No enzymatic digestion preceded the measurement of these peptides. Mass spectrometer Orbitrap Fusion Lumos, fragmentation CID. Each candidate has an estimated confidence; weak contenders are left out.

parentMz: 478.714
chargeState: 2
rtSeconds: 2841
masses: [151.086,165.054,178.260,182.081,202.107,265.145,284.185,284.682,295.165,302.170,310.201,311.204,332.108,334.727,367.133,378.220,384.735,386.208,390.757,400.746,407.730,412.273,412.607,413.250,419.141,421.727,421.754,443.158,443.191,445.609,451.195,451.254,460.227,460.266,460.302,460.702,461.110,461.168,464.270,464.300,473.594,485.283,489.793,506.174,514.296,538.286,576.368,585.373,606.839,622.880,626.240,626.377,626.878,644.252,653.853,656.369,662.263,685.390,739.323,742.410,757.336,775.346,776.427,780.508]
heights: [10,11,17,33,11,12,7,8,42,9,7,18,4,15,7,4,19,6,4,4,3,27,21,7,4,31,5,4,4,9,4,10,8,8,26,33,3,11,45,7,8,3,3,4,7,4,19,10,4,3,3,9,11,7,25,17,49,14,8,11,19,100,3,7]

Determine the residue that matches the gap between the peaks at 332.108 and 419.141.
Observed difference: 87.033. Matching residue: serine (S). Residue mass: 87.032.

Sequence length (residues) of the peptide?
The peptide has 9 residues.

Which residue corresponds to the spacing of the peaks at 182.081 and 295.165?
For a gap of 113.084, the match is leucine or isoleucine (L/I), with residue mass 113.084.

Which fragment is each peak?
182.081 → y1
295.165 → y2
332.108 → b3
419.141 → b4
451.254 → y4
506.174 → b5
538.286 → y5
644.252 → b7-H2O
662.263 → b7
757.336 → b8-H2O
775.346 → b8

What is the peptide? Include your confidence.
1) DSESSGVLY [firm]

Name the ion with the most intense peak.
What appears at m/z 775.346 is b8, namely the first 8 residues (DSESSGVL), charge 1+.

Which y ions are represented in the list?
y1, y2, y4 and y5.